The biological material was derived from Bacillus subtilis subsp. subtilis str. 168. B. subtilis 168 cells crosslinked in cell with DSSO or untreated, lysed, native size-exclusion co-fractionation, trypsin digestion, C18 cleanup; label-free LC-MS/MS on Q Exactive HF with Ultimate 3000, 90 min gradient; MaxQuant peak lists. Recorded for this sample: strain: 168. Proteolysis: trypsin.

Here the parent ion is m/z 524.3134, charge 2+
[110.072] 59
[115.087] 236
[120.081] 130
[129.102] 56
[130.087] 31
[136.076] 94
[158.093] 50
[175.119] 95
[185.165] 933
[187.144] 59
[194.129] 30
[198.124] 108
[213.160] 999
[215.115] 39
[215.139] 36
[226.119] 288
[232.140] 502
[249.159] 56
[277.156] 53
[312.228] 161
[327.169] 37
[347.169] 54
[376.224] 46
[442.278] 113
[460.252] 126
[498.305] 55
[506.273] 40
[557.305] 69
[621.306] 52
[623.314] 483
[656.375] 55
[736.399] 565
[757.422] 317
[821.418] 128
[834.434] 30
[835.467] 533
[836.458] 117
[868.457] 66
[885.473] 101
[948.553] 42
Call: VLVLYLDGR
Confidence: secure, 99%
Modifications: none | Error: -0.2 ppm | Bond coverage: 8 of 8 | From protein: RNA polymerase sigma-H factor (sigH, P17869) | Position in protein: 172-180 | Species: Bacillus subtilis
Identified fragments: y1 = 175.119; y2 = 232.140; y3 = 347.169; y4 = 460.252; y5 = 623.314; y6 = 736.399; y7 = 835.467; y8 = 948.553; b2 = 213.160; b3 = 312.228; y1-NH3 = 158.093; y2-NH3 = 215.115; a2 = 185.165; internal LY-CO = 249.159; internal LY = 277.156; internal VLY = 376.224; Y immonium = 136.076